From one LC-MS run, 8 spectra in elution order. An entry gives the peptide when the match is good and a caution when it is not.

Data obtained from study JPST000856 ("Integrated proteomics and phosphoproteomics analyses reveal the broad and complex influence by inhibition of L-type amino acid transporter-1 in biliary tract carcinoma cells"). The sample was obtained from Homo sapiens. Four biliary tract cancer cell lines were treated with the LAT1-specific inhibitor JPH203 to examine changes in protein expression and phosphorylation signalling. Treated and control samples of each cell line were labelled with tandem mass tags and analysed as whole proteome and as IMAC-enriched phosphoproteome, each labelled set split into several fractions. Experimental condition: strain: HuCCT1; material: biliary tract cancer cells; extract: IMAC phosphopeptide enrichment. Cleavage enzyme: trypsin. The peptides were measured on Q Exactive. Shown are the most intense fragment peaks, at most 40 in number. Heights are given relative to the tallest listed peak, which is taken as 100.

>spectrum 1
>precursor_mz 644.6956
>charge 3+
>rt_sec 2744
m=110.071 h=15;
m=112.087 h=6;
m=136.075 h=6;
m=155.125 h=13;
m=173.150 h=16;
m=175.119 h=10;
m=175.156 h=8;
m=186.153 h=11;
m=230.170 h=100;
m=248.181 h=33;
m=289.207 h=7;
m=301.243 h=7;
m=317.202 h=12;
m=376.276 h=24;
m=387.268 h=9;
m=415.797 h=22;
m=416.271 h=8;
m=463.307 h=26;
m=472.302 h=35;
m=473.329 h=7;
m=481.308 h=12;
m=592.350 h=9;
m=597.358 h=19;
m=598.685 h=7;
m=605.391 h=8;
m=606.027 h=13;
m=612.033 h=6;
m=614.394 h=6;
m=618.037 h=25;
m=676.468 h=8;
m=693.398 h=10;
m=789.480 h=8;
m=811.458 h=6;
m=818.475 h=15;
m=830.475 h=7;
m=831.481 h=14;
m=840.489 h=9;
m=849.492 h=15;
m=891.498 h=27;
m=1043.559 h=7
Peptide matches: {"[TMT6plex]-SVK[TMT6plex]TSPT[Phospho]TQ[Deamidated]SK[TMT6plex]": "moderate", "[TMT6plex]-SVK[TMT6plex]TS[Phospho]PTTQSK[TMT6plex] at M+1": "very weak"}
Annotated peaks under the best match: y1 at 376.276; y2 at 463.307; y3 at 592.350; y4 at 693.398; b1 at 317.202; b2 at 416.271; b3^2+ at 387.268; b5^2+ at 481.308; b5-H2O^2+ at 472.302; a1 at 289.207; parent-H3PO4^3+ at 612.033; whole tag at 230.170

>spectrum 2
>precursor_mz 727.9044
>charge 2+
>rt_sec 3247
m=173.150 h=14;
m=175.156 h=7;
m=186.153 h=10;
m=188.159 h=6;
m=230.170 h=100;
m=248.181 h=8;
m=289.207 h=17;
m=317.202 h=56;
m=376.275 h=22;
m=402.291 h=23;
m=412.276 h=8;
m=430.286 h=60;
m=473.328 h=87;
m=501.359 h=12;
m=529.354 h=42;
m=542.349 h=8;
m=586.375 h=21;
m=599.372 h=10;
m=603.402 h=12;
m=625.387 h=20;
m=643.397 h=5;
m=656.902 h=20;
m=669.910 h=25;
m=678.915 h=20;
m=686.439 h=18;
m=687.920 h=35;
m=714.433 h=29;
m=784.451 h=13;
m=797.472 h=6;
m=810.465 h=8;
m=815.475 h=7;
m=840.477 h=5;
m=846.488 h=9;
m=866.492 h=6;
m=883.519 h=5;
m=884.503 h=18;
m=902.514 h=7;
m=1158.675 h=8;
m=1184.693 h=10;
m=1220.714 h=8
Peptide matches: {"[TMT6plex]-SLVGQTS[Phospho]PK[TMT6plex]": "very strong"}
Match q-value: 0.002
Termini: one end was not made by the enzyme
Annotated peaks: y1 at 376.275; y2 at 473.328; b1 at 317.202; b2 at 430.286; b3 at 529.354; b4 at 586.375; b5 at 714.433; b6 at 815.475; y3-H3PO4 at 542.349; y4-H3PO4 at 643.397; b2-H2O at 412.276; b6-H2O at 797.472; b7-H3PO4 at 884.503; a1 at 289.207; a2 at 402.291; a3 at 501.359; a5 at 686.439; parent-H3PO4^2+ at 678.915; whole tag at 230.170

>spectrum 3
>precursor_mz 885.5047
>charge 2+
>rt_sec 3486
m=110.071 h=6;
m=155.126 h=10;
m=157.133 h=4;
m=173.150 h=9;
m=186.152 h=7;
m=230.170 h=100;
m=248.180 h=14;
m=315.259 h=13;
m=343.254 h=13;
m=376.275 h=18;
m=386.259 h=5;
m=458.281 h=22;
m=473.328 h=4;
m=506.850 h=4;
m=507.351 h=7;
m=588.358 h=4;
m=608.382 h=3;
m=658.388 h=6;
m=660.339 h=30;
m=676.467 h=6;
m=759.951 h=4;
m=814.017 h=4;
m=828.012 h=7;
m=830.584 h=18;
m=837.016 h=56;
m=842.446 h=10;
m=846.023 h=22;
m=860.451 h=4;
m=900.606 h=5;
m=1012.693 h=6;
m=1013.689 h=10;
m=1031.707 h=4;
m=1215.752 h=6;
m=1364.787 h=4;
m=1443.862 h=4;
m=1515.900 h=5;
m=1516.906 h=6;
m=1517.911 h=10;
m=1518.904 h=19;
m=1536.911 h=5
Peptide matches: {"[TMT6plex]-IDSNIS[Phospho]PK[TMT6plex]K[TMT6plex] at M+1": "weak"}
Annotated peaks: y1 at 376.275; y3 at 830.584; b1 at 343.254; b2 at 458.281; y5-H3PO4 at 1012.693; y5-H3PO4^2+ at 506.850; a1 at 315.259; whole tag at 230.170; y5-H3PO4^2+ isotope at 507.351; y5-H3PO4 isotope at 1013.689

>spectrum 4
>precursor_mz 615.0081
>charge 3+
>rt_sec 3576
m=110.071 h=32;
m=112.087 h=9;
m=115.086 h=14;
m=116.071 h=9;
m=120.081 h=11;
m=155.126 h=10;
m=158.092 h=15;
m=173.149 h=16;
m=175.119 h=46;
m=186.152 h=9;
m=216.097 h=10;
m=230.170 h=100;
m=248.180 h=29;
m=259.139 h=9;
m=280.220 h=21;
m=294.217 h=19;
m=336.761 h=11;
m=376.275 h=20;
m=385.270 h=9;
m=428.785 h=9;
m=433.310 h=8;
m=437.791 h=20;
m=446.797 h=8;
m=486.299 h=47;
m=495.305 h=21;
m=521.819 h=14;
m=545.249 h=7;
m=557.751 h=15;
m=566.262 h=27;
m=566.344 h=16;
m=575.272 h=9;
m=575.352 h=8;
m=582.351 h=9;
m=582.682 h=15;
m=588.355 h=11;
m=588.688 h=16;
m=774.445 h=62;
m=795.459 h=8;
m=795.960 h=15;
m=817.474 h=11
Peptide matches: {"[TMT6plex]-K[TMT6plex]LSS[Phospho]N[Deamidated]AVSQITR": "weak"}
Annotated peaks: y1 at 175.119; y7 at 774.445; b1^2+ at 294.217; y1-NH3 at 158.092; y2-NH3 at 259.139; b3-H2O^2+ at 385.270; b4-H3PO4^2+ at 428.785; b5-H3PO4^2+ at 486.299; b6-H3PO4^2+ at 521.819; parent-H3PO4^3+ at 582.351; Imm-R-NH3 at 112.087; whole tag at 230.170; parent-H3PO4^3+ isotope at 582.682

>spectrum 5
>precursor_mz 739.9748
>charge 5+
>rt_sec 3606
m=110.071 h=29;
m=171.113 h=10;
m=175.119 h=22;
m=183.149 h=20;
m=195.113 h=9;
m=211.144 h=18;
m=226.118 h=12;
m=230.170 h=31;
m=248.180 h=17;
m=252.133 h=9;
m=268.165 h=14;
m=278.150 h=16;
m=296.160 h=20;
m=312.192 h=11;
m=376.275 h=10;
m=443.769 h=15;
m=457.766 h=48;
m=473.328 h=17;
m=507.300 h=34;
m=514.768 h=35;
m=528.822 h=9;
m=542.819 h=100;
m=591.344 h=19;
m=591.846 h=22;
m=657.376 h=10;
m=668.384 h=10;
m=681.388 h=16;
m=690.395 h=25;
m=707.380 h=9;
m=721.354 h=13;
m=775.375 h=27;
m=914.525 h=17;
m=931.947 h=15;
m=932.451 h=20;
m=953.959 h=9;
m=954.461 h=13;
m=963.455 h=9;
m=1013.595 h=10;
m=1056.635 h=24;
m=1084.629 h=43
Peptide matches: {"[TMT6plex]-LRGTQEVAPPTPLTPTSHTANTS[Phospho]PRPVSGMER at M+1": "weak", "[TMT6plex]-LRGTQEVAPPTPLTPTS[Phospho]HTANTSPRPVSGMER at M+1": "very weak", "[TMT6plex]-LRGTQEVAPPTPLTPT[Phospho]SHTANTSPRPVSGMER at M+1": "very weak", "[TMT6plex]-LRGTQEVAPPTPLTPTSHT[Phospho]ANTSPRPVSGMER at M+1": "very weak"}
The peaks do not settle the modification site.
Annotated peaks under the best match: y1 at 175.119; y7 at 775.375; y9^2+ at 514.768; b6 at 914.525; b6^2+ at 457.766; b7 at 1013.595; b7^2+ at 507.300; b8 at 1084.629; b8^2+ at 542.819; b9^2+ at 591.344; b11^2+ at 690.395; y18-H3PO4^2+ at 953.959; b11-H2O^2+ at 681.388; a8 at 1056.635; internal VA at 171.113; internal PL-CO at 183.149; internal PP at 195.113; internal PL at 211.144; internal VAP at 268.165; internal PPT-H2O at 278.150; internal PPT at 296.160; internal TPL at 312.192; Imm-H at 110.071; whole tag at 230.170; b9^2+ isotope at 591.846; y18-H3PO4^2+ isotope at 954.461

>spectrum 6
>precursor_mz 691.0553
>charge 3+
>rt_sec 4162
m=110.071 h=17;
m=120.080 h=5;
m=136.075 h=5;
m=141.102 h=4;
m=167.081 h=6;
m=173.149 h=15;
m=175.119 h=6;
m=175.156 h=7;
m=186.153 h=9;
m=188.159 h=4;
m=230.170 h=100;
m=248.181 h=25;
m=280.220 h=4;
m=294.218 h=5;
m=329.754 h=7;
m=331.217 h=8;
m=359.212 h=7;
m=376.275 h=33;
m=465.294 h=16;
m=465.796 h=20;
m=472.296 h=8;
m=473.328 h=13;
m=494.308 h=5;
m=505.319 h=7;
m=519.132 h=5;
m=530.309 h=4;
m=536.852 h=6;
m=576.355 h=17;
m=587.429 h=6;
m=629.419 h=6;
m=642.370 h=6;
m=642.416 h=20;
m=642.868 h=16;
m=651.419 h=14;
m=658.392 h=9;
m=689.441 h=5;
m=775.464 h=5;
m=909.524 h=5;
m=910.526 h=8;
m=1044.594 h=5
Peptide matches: {"[TMT6plex]-K[TMT6plex]VQDGLS[Phospho]DIAEK[TMT6plex] at M+1": "very strong"}
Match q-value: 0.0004
Annotated peaks: y1 at 376.275; y2 at 505.319; y3 at 576.355; y4 at 689.441; b1 at 587.429; b1^2+ at 294.218; b4^2+ at 465.294; b8-H3PO4^2+ at 642.370; whole tag at 230.170; b4^2+ isotope at 465.796; b8-H3PO4^2+ isotope at 642.868

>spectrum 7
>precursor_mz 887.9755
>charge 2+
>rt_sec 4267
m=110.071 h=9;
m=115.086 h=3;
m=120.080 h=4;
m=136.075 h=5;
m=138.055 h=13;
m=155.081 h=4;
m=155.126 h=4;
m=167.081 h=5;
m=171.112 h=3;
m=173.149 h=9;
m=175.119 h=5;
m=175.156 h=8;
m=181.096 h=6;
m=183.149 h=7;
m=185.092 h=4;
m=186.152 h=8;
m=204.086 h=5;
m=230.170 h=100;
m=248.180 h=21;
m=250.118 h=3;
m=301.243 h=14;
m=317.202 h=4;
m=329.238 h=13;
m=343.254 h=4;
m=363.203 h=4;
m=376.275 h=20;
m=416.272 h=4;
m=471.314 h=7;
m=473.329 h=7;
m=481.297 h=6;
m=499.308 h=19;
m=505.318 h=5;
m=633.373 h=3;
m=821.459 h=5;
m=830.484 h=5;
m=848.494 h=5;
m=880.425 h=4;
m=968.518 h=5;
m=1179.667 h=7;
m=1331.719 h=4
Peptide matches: {"[TMT6plex]-VST[Phospho]PIFSTQEK[TMT6plex]": "very strong"}
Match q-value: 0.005
Termini: one end was not made by the enzyme
Annotated peaks: y1 at 376.275; y2 at 505.318; y3 at 633.373; y5 at 821.459; y6 at 968.518; b1 at 329.238; b2 at 416.272; b3-H3PO4 at 499.308; a1 at 301.243; Imm-F at 120.080; whole tag at 230.170

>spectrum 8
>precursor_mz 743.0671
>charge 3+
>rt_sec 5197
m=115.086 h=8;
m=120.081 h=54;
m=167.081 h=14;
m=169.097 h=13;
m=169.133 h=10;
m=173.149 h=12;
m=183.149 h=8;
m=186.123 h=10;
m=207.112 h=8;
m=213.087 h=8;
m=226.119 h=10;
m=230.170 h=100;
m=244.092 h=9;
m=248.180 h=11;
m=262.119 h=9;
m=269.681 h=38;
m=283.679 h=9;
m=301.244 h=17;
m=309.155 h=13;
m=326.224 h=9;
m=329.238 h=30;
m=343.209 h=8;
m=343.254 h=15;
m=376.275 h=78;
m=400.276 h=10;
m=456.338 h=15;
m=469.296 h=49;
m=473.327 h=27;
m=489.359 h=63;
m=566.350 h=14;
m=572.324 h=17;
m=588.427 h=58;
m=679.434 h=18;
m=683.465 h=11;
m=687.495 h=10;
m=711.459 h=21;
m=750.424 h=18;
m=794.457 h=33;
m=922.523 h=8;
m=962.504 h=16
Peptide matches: {"[TMT6plex]-VAS[Phospho]PLDQNGSFNVVIK[TMT6plex] at M+1": "strong"}
Annotated peaks: y1 at 376.275; y2 at 489.359; y3 at 588.427; y4 at 687.495; b1 at 329.238; b2 at 400.276; b3-H3PO4 at 469.296; b4-H3PO4 at 566.350; b5-H3PO4 at 679.434; b6-H3PO4 at 794.457; b7-H3PO4 at 922.523; a1 at 301.244; internal DQ at 244.092; internal FN at 262.119; Imm-F at 120.081; whole tag at 230.170